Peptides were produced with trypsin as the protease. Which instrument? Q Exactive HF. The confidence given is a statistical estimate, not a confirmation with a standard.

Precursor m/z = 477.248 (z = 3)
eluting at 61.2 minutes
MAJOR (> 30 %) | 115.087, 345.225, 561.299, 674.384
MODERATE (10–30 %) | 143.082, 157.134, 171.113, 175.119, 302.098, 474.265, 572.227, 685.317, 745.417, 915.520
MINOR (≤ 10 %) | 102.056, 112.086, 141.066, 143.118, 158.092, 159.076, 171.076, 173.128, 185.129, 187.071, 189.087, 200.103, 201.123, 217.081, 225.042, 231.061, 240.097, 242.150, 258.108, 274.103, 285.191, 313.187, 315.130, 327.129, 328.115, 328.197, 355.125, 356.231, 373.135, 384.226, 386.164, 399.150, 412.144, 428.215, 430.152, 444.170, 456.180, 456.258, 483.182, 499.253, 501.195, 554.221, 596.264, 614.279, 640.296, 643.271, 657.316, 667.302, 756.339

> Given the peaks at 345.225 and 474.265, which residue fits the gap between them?
gap=129.040; residue=glutamate (E); residue mass=129.043

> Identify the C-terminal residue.
Residue: arginine (R).

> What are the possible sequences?
AADDAAGLAISEGLR
Certainty: 0.99

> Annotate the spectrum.
102.06 immonium E
112.09 immonium R-17
115.09 a2
143.08 b2
143.12 internal GL-28
157.13 internal LA-28
158.09 y1-17
159.08 internal AD-28
171.11 internal GL
173.13 internal IS-28
175.12 y1
185.13 internal LA
187.07 internal AD
189.09 internal SE-28
200.10 internal AAG
201.12 internal IS
217.08 internal SE
231.06 internal DD
240.10 b3-18
242.15 internal AGL
258.11 b3
274.10 internal SEG
302.10 internal ADD
313.19 internal AAGL
315.13 internal DAAG
328.20 y3-17
345.23 y3
355.13 b4-18
373.14 b4
444.17 b5
456.26 y4-18
474.27 y4
554.22 b7-18
561.30 y5
572.23 b7
657.32 a8
667.30 b8-18
674.38 y6
685.32 b8
745.42 y7
756.34 b9
915.52 y9